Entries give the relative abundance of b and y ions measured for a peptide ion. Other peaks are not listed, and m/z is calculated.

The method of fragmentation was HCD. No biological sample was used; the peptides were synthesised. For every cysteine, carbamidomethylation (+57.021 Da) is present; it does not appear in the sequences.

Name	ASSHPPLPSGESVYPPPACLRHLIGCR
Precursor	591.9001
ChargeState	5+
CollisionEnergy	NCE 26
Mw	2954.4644
# m/e,int %,label
159.076,2,b2
175.119,1,y1
289.140,1,b6(2+)
345.682,3,b7(2+)
383.167,4,b4
392.171,1,y3
394.208,4,b8(2+)
437.725,3,b9(2+)
451.573,3,y11(3+)
466.235,1,b10(2+)
480.220,1,b5
483.924,19,y12(3+)
505.255,1,y4
516.275,100,y13(3+)
530.757,7,b11(2+)
570.629,18,y14(3+)
574.273,9,b12(2+)
592.811,32,y9(2+)
623.807,6,b13(2+)
628.329,3,y10(2+)
632.663,1,y16(3+)
676.856,29,y11(2+)
690.357,28,b7
705.338,5,b14(2+)
725.382,47,y12(2+)
756.046,4,y20(3+)
773.908,49,y13(2+)
855.440,8,y14(2+)
855.441,8,b24(3+)
874.442,2,b9
874.448,2,b25(3+)
931.463,2,b10
948.490,1,y16(2+)
1060.506,2,b11
1147.538,2,b12
1246.606,2,b13
//

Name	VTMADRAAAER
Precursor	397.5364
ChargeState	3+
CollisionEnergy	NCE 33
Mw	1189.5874
# m/e,int %,label
175.119,33,y1
201.123,10,b2
304.162,1,y2
337.191,33,y6(2+)
375.199,3,y3
394.704,5,y7(2+)
430.223,31,y8(2+)
446.236,7,y4
495.743,91,y9(2+)
517.273,14,y5
546.267,100,y10(2+)
//

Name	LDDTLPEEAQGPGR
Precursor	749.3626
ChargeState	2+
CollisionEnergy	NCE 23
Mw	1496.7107
# m/e,int %,label
175.119,2,y1
229.118,2,b2
329.193,2,y3
344.145,4,b3
386.215,6,y4
445.193,20,b4
470.728,9,y9(2+)
514.273,5,y5
527.270,2,y10(2+)
558.277,38,b5
585.310,6,y6
635.307,2,y12(2+)
655.330,2,b6
692.821,2,y13(2+)
714.353,4,y7
843.396,4,y8
913.415,3,b8
940.448,100,y9
1053.532,4,y10
//

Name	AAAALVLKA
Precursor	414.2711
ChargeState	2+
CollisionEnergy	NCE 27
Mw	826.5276
# m/e,int %,label
143.081,98,b2
214.119,46,b3
218.150,38,y2
272.197,8,y5(2+)
285.156,19,b4
307.715,3,y6(2+)
331.234,34,y3
343.234,3,y7(2+)
378.753,2,y8(2+)
398.240,11,b5
430.302,38,y4
497.308,11,b6
543.386,54,y5
610.392,10,b7
614.424,51,y6
685.461,100,y7
756.498,18,y8
//

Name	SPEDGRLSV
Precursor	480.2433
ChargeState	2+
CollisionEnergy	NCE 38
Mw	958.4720
# m/e,int %,label
118.086,4,y1
185.092,19,b2
205.118,5,y2
314.135,3,b3
318.202,1,y3
321.646,1,b6(2+)
378.188,5,b7(2+)
421.704,1,b8(2+)
429.162,1,b4
436.727,23,y8(2+)
474.303,1,y4
531.325,59,y5
642.284,3,b6
646.352,72,y6
755.368,2,b7
775.394,100,y7
842.400,1,b8
872.447,7,y8
//

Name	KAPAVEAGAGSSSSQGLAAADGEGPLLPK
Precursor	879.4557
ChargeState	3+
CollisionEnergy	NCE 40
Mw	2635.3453
# m/e,int %,label
147.113,20,y1
200.139,11,b2
244.166,100,y2
297.192,3,b3
357.250,16,y3
362.703,4,b8(2+)
368.229,5,b4
398.222,8,b9(2+)
467.298,12,b5
470.248,3,b11(2+)
557.280,2,b13(2+)
624.408,17,y6
667.377,9,b7
693.336,9,b16(2+)
724.399,11,b8
795.436,10,b9
810.472,14,y8
852.457,10,b10
921.466,5,y20(2+)
925.499,9,y9
939.489,6,b11
996.536,9,y10
1026.521,4,b12
1067.573,10,y11
1113.553,3,b13
1138.610,11,y12
1308.716,4,y14
1385.666,3,b16
//

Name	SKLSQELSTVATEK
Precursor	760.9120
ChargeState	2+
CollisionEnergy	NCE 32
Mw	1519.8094
# m/e,int %,label
147.113,21,y1
216.134,97,b2
276.155,15,y2
329.218,54,b3
377.203,36,y3
416.250,14,b4
437.237,2,b8(2+)
448.240,47,y4
544.309,10,b5
547.309,15,y5
553.290,2,y10(2+)
648.356,20,y6
673.352,13,b6
717.396,16,y13(2+)
735.388,53,y7
786.436,11,b7
848.472,41,y8
873.468,10,b8
974.515,8,b9
977.515,48,y9
1073.584,9,b10
1105.573,29,y10
1144.621,10,b11
1192.606,100,y11
1245.668,2,b12
1305.690,61,y12
//

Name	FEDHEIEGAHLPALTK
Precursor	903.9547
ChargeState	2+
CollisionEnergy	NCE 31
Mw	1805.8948
# m/e,int %,label
147.113,6,y1
248.160,22,y2
361.245,15,y3
432.282,9,y4
529.204,15,b4
529.334,100,y5
583.249,36,b10(2+)
639.791,17,b11(2+)
642.419,14,y6
658.247,47,b5
688.318,8,b12(2+)
708.386,14,y13(2+)
723.836,28,b13(2+)
765.899,7,y14(2+)
771.331,24,b6
779.477,8,y7
900.373,17,b7
907.536,13,y9
957.395,7,b8
1028.432,28,b9
1036.579,17,y10
1149.663,21,y11
1165.491,32,b10
1278.575,33,b11
//

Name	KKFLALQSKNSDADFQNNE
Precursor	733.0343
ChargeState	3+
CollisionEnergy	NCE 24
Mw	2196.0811
# m/e,int %,label
129.102,86,b2(2+)
148.060,74,y1
262.103,40,y2
376.146,21,y3
522.832,22,b9(2+)
716.401,34,b13(2+)
773.915,92,b14(2+)
847.449,61,b15(2+)
911.478,100,b16(2+)
968.500,64,b17(2+)
1025.521,29,b18(2+)
//

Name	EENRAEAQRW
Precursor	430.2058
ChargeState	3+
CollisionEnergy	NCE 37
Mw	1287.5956
# m/e,int %,label
205.097,12,y1
245.132,1,y3(2+)
259.092,1,b2
280.651,1,y4(2+)
345.172,5,y5(2+)
361.198,25,y2
365.162,3,b6(2+)
458.741,13,y7(2+)
489.257,55,y3
515.763,43,y8(2+)
529.237,2,b4
542.760,1,b9(2+)
560.294,100,y4
580.284,16,y9(2+)
600.274,5,b5
689.337,22,y5
729.316,1,b6
760.374,14,y6
928.412,1,b8
//

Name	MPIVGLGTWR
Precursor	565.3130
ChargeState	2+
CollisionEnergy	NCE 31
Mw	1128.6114
# m/e,int %,label
175.119,4,y1
229.101,13,b2
342.185,45,b3
361.198,2,y2
394.724,1,y7(2+)
441.253,9,b4
462.246,2,y3
498.274,3,b5
499.793,36,y9(2+)
519.267,20,y4
632.352,13,y5
689.373,94,y6
788.441,100,y7
901.525,46,y8
998.578,33,y9
//